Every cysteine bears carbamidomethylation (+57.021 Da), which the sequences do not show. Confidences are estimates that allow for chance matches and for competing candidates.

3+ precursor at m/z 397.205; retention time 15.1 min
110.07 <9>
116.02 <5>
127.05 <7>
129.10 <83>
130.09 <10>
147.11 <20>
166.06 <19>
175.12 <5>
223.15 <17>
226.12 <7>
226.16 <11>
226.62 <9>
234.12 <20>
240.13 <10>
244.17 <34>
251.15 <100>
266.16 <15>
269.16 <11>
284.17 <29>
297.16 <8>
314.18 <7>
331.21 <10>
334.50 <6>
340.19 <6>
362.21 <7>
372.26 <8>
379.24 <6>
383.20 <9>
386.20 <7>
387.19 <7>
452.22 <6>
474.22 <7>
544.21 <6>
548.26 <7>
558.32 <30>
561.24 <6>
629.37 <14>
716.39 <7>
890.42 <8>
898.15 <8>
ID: KGQCSAGEKPK
Probability correct: 99%
Mods: only the fixed ones
Elemental formula: C48H84N16O17S
Protein: Glyceraldehyde 3-phosphate dehydrogenase NAD(P) binding domain-containing protein (g.25440, A0A1B6EKT3)
Position in protein: 48-58
Precursor neutral mass: 1188.593 Da
Order not shown by the fragments: K1-Q3
Ions assigned: y1-H2O = 129.10; y1-NH3 = 130.09; y1 = 147.11; y2-H2O = 226.16; y2 = 244.17; y4++ = 251.15; b3-NH3 = 297.16; b3 = 314.18; y3 = 372.26; int(AGEK) = 386.20; b4 = 474.22; b5-NH3 = 544.21; y5 = 558.32; b5 = 561.24; y6 = 629.37; y7 = 716.39

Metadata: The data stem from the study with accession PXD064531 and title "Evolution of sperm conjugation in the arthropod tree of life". Experimental condition: organism: Cuerna striata; material: spermatostyles (pooled from several males); extract: SDS-PAGE gel slice, in-gel tryptic digest; fraction: gel slice 3. Proteins were digested with trypsin. The data come from Orbitrap Fusion Lumos.